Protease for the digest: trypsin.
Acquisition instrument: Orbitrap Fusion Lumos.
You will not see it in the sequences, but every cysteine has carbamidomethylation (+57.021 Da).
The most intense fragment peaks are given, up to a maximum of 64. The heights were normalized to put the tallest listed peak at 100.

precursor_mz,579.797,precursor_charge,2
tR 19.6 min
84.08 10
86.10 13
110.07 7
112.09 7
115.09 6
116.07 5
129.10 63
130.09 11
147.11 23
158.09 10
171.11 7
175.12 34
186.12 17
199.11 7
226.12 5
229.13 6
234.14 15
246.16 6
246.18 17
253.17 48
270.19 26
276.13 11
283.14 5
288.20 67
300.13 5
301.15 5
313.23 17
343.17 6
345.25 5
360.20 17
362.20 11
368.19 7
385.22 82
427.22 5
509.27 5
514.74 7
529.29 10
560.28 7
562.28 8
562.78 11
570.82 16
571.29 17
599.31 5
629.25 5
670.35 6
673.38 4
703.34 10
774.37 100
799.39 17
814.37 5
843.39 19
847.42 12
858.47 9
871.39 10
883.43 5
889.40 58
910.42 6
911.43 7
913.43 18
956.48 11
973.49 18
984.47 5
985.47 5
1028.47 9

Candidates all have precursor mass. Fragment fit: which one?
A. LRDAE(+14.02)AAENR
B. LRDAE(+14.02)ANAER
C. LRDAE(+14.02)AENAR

LRDAE(+14.02)AENAR, option C. Matched b and y ions stand at 10 for A, 10 for B and 14 for C.

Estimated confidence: good, 90%
Ion assignments: {"imm. L/I": 86.10, "imm. R-NH3": 112.09, "y1-NH3": 158.09, "y1": 175.12, "y2-NH3": 229.13, "y2": 246.16, "b2-NH3": 253.17, "b2": 270.19, "y3-NH3": 343.17, "y3": 360.20, "b3-NH3": 368.19, "b3": 385.22, "y9-NH3^2": 514.74, "y5": 560.28, "prec-NH3^2": 571.29, "b5": 599.31, "b6": 670.35, "y6": 703.34, "y7": 774.37, "b7": 799.39, "y8-H2O": 871.39, "y8": 889.40, "b8": 913.43, "a9": 956.48, "b9": 984.47, "b9+i": 985.47, "y9-NH3": 1028.47}